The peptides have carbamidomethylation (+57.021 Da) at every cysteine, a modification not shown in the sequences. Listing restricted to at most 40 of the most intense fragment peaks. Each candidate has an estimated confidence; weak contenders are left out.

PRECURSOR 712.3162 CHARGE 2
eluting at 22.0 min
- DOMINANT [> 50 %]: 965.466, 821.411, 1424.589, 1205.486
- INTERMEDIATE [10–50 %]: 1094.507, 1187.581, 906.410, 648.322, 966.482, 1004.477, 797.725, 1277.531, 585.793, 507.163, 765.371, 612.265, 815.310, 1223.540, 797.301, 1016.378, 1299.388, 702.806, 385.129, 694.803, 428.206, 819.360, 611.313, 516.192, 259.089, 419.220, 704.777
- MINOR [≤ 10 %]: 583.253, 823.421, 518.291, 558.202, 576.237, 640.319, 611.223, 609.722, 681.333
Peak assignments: 516.192 (b5+), 576.237 (int(PEWY)), 821.411 (y6+), 965.466 (y8+), 1094.507 (y9+), 1223.540 (y10+), 1277.531 (b11+)
Candidate: AEEEGSPEWYVK - confident, 99%
Formula: C64H90N14O23 | Precursor error: -8.8 ppm | Share of listed intensity explained: 32% | Cleavages seen: 6 of 11 | Measured neutral mass: 1422.618 Da | Order taken from the database: A1-E2, P7-V11

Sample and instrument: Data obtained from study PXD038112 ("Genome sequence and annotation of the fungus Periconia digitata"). Species sampled: Periconia digitata. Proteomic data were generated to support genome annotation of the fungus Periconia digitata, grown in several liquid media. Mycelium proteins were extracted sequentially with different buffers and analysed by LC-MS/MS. Conditions of this sample: strain: Y3 (CNCM I-4278); material: mycelium. For digestion, trypsin was used. What were the spectra measured on? timsTOF Pro.